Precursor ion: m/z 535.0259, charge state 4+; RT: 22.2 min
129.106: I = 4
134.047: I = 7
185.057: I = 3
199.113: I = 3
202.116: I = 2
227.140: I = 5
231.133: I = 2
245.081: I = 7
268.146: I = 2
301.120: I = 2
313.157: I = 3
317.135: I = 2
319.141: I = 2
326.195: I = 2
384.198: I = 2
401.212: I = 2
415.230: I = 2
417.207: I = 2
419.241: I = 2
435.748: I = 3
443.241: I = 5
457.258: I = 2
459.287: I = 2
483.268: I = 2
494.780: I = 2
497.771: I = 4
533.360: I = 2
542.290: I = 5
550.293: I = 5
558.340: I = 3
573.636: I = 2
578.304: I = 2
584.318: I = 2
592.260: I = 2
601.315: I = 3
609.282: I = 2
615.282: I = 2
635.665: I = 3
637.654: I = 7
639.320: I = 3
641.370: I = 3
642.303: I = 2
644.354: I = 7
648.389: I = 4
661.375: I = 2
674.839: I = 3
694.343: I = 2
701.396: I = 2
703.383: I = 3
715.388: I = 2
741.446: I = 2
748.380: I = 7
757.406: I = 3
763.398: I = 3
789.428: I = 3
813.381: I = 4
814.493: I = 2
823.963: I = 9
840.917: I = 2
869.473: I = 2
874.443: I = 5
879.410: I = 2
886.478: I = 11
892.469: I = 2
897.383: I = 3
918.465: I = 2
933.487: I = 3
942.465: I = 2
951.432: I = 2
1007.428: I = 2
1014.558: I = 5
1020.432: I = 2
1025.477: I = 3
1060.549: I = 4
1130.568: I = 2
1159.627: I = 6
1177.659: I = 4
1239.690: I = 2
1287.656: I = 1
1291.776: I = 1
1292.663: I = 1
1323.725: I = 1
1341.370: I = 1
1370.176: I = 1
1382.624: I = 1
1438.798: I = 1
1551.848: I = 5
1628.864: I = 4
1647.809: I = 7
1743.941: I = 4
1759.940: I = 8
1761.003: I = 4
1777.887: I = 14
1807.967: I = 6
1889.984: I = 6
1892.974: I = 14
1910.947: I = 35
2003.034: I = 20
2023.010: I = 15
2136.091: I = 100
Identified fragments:
y1 134.05
y7 897.38
y8 1025.48
y11 1382.62
y15 1910.95
y15+++ 637.65
b2 227.14
b7++ 435.75
b13++ 823.96
b14 1759.94
y2-H2O 245.08
y15-H2O 1892.97
b13-H2O 1628.86
internal PFRKD 644.35
Sequences that fit:
1) [+42.0106]-ALPFRKDLEKYKDLDED: 0.99
Molecular formula: C96H149N23O32
Precursor mass error: +0.3 ppm
Intensity explained: 23%
Backbone bonds with an ion: 8 of 16
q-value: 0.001
Protein match: Tropomodulin-3 (TMOD3, Q9NYL9)
Location: 2-18
Species: Homo sapiens
Measured neutral mass: 2136.074 Da

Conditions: Sample: Homo sapiens. Undigested sample; no protease applied. Measurements were performed with TripleTOF 5600 as the instrument.